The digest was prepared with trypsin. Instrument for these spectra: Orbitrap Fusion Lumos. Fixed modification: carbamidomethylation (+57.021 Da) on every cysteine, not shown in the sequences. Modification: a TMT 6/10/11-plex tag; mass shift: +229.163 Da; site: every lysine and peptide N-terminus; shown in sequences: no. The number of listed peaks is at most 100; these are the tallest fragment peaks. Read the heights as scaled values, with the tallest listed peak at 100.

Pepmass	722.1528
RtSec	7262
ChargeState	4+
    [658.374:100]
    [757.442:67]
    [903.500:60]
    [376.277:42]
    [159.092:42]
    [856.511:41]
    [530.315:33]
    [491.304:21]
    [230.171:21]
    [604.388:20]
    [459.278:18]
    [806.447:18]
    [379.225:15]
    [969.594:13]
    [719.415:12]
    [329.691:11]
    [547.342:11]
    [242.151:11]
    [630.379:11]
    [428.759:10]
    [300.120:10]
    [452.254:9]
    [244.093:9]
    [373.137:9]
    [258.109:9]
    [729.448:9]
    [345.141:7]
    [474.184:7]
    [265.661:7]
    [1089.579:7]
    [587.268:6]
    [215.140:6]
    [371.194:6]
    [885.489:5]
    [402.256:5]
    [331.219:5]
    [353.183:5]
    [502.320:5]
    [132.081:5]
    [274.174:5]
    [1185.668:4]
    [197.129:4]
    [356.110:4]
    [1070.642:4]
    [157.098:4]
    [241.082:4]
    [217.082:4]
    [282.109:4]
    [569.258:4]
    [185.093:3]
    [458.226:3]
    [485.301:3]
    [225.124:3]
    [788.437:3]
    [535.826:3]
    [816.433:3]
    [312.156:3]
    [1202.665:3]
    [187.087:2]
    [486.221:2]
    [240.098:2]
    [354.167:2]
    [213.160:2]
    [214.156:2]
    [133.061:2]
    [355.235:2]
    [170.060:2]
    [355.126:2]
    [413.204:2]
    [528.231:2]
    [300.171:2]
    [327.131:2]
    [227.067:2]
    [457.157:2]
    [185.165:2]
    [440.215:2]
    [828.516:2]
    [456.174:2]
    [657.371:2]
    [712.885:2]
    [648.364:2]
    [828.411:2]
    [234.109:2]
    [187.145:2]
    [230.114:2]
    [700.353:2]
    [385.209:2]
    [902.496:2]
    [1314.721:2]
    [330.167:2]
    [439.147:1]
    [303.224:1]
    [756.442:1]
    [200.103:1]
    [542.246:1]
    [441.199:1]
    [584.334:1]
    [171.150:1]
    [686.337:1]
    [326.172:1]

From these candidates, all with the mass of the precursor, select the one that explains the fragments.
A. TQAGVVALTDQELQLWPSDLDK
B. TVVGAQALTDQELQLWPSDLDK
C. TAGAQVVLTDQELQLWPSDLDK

Option C, TAGAQVVLTDQELQLWPSDLDK. Totals of matched b and y ions: 16 for A, 14 for B and 19 for C.

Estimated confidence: very strong
Fragment assignments: internal PS-CO = 157.10, imm W = 159.09, internal PS = 185.09, internal VL-CO = 185.17, internal LT-CO = 187.15, internal LT-H2O = 197.13, internal AQ = 200.10, internal VL = 213.16, internal LQ-CO = 214.16, internal LT = 215.14, internal TD = 217.08, internal QE-CO = 230.11, intact tag = 230.17, internal QE-H2O = 240.10, internal LQ = 242.15, internal DQ = 244.09, internal QE = 258.11, internal PSD-H2O = 282.11, internal PSD = 300.12, internal LW = 300.17, a1 = 303.22, internal LTD-H2O = 312.16, internal TDQ-H2O = 327.13, internal LTD = 330.17, b1 = 331.22, internal TDQ = 345.14, internal QEL-H2O = 353.18, internal DQE-H2O = 355.13, internal LQL = 355.24, internal QEL = 371.19, internal DQE = 373.14, y1 = 376.28, b2 = 402.26, internal PSDL = 413.20, y6^2+ = 452.25, internal LTDQ = 458.23, b3 = 459.28, internal TDQE = 474.18, internal DQEL = 486.22, y2 = 491.30, a4 = 502.32, internal PSDLD = 528.23, b4 = 530.32, y3 = 604.39, a5 = 630.38, b5 = 658.37, y4 = 719.42, a6 = 729.45, b6 = 757.44, y5-H2O = 788.44, y5 = 806.45, a7 = 828.52, b7 = 856.51, y6-H2O = 885.49, y6 = 903.50, b8 = 969.59, b9 = 1070.64, y7 = 1089.58, b10 = 1185.67, y8 = 1202.67